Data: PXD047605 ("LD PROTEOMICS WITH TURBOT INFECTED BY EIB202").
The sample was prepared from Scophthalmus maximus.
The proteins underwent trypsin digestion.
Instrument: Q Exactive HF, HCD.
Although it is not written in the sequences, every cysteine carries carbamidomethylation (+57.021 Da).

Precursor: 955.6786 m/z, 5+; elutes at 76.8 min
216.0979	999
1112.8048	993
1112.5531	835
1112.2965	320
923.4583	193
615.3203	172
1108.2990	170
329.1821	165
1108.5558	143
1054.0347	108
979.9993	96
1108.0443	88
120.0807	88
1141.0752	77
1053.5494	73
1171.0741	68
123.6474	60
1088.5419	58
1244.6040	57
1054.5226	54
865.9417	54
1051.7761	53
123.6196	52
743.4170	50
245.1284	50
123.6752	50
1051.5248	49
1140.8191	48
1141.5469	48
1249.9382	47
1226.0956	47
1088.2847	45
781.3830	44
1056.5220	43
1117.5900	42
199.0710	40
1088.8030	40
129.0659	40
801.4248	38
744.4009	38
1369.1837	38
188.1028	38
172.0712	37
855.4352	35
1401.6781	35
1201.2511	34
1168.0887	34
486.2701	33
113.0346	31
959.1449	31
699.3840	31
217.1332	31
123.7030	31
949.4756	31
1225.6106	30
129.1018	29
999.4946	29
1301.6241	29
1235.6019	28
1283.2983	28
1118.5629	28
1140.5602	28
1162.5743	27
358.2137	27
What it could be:
1. TNIPFLQNVFSNHQFLHSTVDTQFIDENQELFNLKPTQNR [90%]
Theoretical neutral mass: 4773.3576 Da | Bonds covered: 13 of 39 | Residues the ladder does not order: T1-N2, P4-V9, F10-H17, S18-V20, T22-F24, Q29-L34, P36-R40
Assignments:
* 120.0807 = F immonium
* 188.1028 = a2+
* 199.0710 = b2-NH3+
* 216.0979 = b2+
* 329.1821 = b3+
* 358.2137 = int IPF
* 486.2701 = int PFLQ
* 615.3203 = y5+
* 699.3840 = int PFLQNV
* 743.4170 = y6+
* 744.4009 = y12++
* 801.4248 = y13++
* 865.9417 = y14++
* 923.4583 = y15++
* 979.9993 = y16++
* 1054.0347 = b18-H2O++
* 1054.5226 = b18-NH3++
* 1108.5558 = y18-H2O++
* 1168.0887 = y19++
* 1225.6106 = y20++
* 1249.9382 = y31+++
* 1369.1837 = y23++